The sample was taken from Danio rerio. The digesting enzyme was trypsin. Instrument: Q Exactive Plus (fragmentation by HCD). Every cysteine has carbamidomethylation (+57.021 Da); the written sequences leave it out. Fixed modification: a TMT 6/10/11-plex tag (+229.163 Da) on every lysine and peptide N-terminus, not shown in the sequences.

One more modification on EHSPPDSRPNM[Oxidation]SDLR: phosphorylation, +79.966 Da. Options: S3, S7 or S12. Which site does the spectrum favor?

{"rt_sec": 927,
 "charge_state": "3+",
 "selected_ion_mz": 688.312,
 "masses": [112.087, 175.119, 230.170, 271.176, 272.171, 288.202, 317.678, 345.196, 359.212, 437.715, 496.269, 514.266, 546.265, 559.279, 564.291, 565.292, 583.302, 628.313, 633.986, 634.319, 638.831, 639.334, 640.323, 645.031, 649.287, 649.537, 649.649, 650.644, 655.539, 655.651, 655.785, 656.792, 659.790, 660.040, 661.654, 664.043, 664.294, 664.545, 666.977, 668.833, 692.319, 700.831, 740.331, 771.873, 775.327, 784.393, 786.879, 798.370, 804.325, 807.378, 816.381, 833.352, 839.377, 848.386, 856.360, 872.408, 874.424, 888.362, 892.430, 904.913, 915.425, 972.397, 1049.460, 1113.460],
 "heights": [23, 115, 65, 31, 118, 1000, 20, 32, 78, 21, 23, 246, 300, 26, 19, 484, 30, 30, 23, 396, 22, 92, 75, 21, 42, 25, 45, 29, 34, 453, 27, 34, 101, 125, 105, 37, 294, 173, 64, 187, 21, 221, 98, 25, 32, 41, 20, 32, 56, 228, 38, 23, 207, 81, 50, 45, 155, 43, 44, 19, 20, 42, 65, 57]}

ion(s): y9^2 at 546.265, y12^2 at 700.831 and b6 at 972.397 | fits: S3 | does not fit: S7. Judged by y9^2 at 546.265, y12^2 at 700.831 and y7 at 848.386, the fit is to S3 and not to S12. The site is S3: EHS[Phospho]PPDSRPNM[Oxidation]SDLR.

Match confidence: confident, 99%
Peak labels: 175.119 -> y1 | 288.202 -> y2 | 848.386 -> y7 | 546.265 -> y9^2 | 700.831 -> y12^2 | 359.212 -> b1 | 496.269 -> b2 | 972.397 -> b6 | 656.792 -> b9^2 | 888.362 -> b13^2 | 271.176 -> y2-NH3 | 784.393 -> y7-CH4SO | 514.266 -> y9-CH4SO^2 | 668.833 -> y12-CH4SO^2 | 692.319 -> y12-NH3^2 | 775.327 -> y13-H2O^2 | 565.292 -> b3-H3PO4 | 874.424 -> b6-H3PO4 | 437.715 -> b6-H3PO4^2 | 559.279 -> b8-H3PO4^2 | 655.651 -> precursor-H3PO4^3 | 666.977 -> precursor-CH4SO^3 | 112.087 -> imm(R-NH3) | 230.170 -> cleaved tag